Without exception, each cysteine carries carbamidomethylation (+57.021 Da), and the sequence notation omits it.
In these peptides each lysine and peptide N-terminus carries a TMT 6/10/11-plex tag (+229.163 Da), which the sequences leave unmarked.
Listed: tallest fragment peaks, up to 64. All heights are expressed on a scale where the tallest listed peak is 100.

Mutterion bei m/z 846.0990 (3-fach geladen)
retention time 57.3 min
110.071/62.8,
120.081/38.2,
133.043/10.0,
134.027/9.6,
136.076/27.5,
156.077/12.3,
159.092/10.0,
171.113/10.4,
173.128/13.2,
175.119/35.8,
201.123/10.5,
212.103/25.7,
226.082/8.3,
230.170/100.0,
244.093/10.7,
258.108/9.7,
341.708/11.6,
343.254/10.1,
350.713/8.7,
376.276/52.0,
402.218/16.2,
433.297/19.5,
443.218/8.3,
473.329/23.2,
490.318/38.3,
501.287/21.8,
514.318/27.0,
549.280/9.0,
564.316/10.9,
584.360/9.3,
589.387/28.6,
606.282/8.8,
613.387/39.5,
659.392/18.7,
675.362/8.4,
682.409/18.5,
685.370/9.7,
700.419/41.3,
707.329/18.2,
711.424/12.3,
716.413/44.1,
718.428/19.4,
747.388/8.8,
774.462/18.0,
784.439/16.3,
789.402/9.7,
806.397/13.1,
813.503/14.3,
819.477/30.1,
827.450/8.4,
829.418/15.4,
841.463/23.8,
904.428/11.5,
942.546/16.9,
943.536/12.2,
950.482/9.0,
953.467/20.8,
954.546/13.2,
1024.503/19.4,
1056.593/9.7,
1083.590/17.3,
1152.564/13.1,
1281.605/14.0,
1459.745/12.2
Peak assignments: 230.170 = intact tag | 110.071 = imm(H) | 700.419 = b5 | 613.387 = b4 | 120.081 = imm(F) | 175.119 = y1 | 136.076 = imm(Y) | 514.318 = b3 | 953.467 = y7 | 1024.503 = y8 | 682.409 = b5-H2O | 707.329 = y5 | 942.546 = b7 | 813.503 = b6 | 1281.605 = y10 | 806.397 = y6 | 1152.564 = y9 | 1056.593 = b8 | 606.282 = y4 | 443.218 = y3
Best match: GNLVSIENAQEQAFVTYHMR
Probability correct: 99%
From protein: Macrophage mannose receptor 1 (Mrc1, Q61830)
Protein's organism: Mus musculus
Neutral mass: 2535.275 Da
Residues the ladder does not order: G1-L3, A9-Q10, H18-M19

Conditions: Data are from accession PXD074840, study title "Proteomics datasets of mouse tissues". The specimen is from Mus musculus. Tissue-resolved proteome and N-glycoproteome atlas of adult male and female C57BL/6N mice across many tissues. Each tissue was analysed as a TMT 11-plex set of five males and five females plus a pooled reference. Sample details: strain: C57BL/6N; sex: male and female mixed in TMT set. Enzyme used for proteolysis: trypsin. Fragment spectra were generated by HCD and measured on Orbitrap Exploris 240.